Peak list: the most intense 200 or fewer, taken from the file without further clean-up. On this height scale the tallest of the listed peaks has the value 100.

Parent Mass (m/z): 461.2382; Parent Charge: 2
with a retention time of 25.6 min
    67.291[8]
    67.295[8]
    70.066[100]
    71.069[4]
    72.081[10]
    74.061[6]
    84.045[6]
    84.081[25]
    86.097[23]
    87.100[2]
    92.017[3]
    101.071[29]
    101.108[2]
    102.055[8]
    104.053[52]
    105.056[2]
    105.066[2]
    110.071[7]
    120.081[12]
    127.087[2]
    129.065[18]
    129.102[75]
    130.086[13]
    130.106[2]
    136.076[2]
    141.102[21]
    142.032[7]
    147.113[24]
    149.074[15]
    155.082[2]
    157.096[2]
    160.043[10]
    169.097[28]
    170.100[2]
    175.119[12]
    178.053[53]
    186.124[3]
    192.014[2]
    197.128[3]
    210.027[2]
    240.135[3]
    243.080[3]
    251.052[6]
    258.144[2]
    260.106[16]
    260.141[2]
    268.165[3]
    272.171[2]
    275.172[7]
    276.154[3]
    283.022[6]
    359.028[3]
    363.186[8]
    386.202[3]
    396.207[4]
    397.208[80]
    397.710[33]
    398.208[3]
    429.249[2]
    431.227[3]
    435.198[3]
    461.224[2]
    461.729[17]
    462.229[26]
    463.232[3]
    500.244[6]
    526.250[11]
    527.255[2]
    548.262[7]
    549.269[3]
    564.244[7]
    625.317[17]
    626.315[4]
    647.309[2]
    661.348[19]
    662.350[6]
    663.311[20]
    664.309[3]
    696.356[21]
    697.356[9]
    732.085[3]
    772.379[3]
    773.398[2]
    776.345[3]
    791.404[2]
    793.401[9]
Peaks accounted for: 70.066 = imm. P, 71.069 = imm. P isotope, 72.081 = imm. V, 84.045 = imm. E-H2O, 84.081 = imm. K-NH3, 101.071 = a2, 101.108 = imm. K, 102.055 = imm. E, 129.065 = b2, 129.102 = y1-H2O, 130.086 = y1-NH3, 130.106 = y1-H2O isotope, 136.076 = imm. Y, 147.113 = y1, 240.135 = int APA, 258.144 = y2-H2O, 268.165 = int PAV, 276.154 = y2, 363.186 = y3, 397.208 = y7 2+, 397.710 = y7 2+ isotope, 398.208 = y7 2+ 2nd isotope, 431.227 = int PAVY, 526.250 = y4, 527.255 = y4 isotope, 625.317 = y5, 626.315 = y5 isotope, 696.356 = y6, 697.356 = y6 isotope, 793.401 = y7
Candidate: GAPAVYSEK
Probability: 0.99
Molecular formula: C41H64N10O14
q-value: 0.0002
Protein match: Unconventional myosin-XVIIIa (MYO18A, Q92614)
Location: 449-457
Organism: Homo sapiens
Measured neutral mass: 920.462 Da
Order taken from the database: G1-A2

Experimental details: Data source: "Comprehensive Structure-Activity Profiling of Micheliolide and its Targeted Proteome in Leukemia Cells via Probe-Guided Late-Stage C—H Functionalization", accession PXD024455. Biological source: Homo sapiens. Conditions of this sample: strain: M9-ENL1; material: cell lysate; extract: neutravidin pull-down with biotinylated micheliolide probe. The proteins had been digested by trypsin. Instrument and fragmentation method: Q Exactive Plus, HCD.